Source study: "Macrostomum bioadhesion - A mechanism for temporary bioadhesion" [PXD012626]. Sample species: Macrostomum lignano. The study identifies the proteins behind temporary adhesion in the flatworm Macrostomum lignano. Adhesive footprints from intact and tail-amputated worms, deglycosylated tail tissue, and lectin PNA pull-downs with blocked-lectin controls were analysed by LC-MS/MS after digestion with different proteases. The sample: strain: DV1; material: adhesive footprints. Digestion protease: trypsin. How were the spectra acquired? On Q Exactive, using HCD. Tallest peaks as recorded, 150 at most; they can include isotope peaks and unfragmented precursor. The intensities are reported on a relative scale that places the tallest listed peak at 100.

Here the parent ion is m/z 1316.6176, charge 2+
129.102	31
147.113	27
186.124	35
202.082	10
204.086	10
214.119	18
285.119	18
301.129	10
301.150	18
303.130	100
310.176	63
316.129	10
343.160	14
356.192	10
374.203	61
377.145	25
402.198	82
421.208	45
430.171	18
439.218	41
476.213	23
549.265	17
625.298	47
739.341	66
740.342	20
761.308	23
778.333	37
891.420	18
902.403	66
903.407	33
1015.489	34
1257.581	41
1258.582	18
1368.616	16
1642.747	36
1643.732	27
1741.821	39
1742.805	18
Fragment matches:
m/z 147.113: y(1) +K
m/z 310.176: y(2) +Y
m/z 439.218: y(3) +E
m/z 625.298: y(4) +W
m/z 739.341: y(5) +N
m/z 902.403: y(6) +Y
m/z 1015.489: y(7) +L
m/z 1257.581: y(9) +NQ
m/z 1642.747: y(12) +EQQ
m/z 1741.821: y(13) +V
m/z 303.130: b(3) +TSN
m/z 402.198: b(4) +V
m/z 549.265: b(5) +F
m/z 778.333: b(7) +ND
m/z 891.420: b(8) +I
m/z 129.102: y(1)-H2O
m/z 421.208: y(3)-H2O
m/z 1368.616: y(10)-NH3
m/z 285.119: b(3)-H2O
m/z 761.308: b(7)-NH3
m/z 374.203: a(4)
m/z 186.124: int. NV-CO
m/z 202.082: int. SN
m/z 214.119: int. NV
m/z 301.129: int. NW
m/z 301.150: int. SNV
m/z 316.129: int. WE
m/z 343.160: int. NDI
m/z 356.192: int. NQL
m/z 377.145: int. FND
m/z 430.171: int. NWE
m/z 476.213: int. VFND
m/z 740.342: y(5) isotope
m/z 903.407: y(6) isotope
m/z 1258.582: y(9) isotope
Best hit: TSNVFNDIVEQQNQLYNWEYK
Conf.: almost certain
PTMs: none
Error: -1.3 ppm
Explained intensity: 96%
Backbone bonds with an ion: 14 of 20
Residues the ladder does not order: T1-N3, N6-D7, E10-Q12, N13-Q14